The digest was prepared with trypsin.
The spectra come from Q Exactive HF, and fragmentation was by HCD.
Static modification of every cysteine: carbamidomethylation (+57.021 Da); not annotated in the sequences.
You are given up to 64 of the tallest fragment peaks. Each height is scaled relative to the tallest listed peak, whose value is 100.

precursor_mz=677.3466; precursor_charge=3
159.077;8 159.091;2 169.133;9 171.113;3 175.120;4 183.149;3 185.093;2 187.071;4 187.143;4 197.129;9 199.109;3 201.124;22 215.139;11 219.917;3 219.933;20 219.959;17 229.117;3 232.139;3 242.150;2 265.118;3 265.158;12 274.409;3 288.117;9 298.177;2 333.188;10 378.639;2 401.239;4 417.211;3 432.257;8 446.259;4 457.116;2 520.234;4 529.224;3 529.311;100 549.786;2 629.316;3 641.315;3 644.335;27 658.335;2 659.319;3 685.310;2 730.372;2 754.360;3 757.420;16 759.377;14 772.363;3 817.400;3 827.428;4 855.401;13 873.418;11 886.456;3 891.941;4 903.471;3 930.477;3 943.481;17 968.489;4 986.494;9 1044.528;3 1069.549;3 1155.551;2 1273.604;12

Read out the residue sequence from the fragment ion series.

Since the precursor at m/z 677.3466 has charge 3+, its neutral mass is 2029.018 Da.

y ions read from the C-terminal end; the starting point is water plus a proton (19.018):
y1 175.120: +156.102 = R
y2 232.139: +57.019 = G
y3 333.188: +101.049 = T
y4 432.257: +99.069 = V
y5 529.311: +97.054 = P
y6 644.335: +115.024 = D
y7 757.420: +113.085 = L/I
y8 886.456: +129.036 = E
y9 943.481: +57.025 = G
y10 1044.528: +101.047 = T
From the last y ion up to MH+: 985.50 = an unassigned stretch

b series, read from the N-terminus, starting from a proton (1.007):
b 641.315: +640.308 = an unassigned stretch
b 772.363: +131.048 = M
b 873.418: +101.055 = T
b 986.494: +113.076 = L/I
b 1273.604: +287.110 = a gap that fits T + W (order open)

These singly charged ions give only part of the sequence: [640.308 Da]MTLTGELDPVTGR. Any L could be I.

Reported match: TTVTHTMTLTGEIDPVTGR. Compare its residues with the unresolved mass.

- TTVTHT: calculated 640.318, observed 640.308
Total: 2029.015 Da calculated, 2029.018 Da from the precursor.

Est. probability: 99%
Ions assigned:
159.08  internal TG
169.13  internal PV-CO
175.12  y1
185.09  b2-H2O
187.07  internal GE
187.14  internal TL-CO
197.13  internal PV
201.12  internal TV
215.14  internal TL
229.12  internal ID
232.14  y2
265.16  y5 2+
288.12  internal TGE
298.18  internal PVT
333.19  y3
432.26  y4
529.31  y5
641.32  b6
644.34  y6
754.36  b7-H2O
757.42  y7
772.36  b7
855.40  b8-H2O
873.42  b8
886.46  y8
943.48  y9
968.49  b9-H2O
986.49  b9
1044.53  y10
1273.60  b12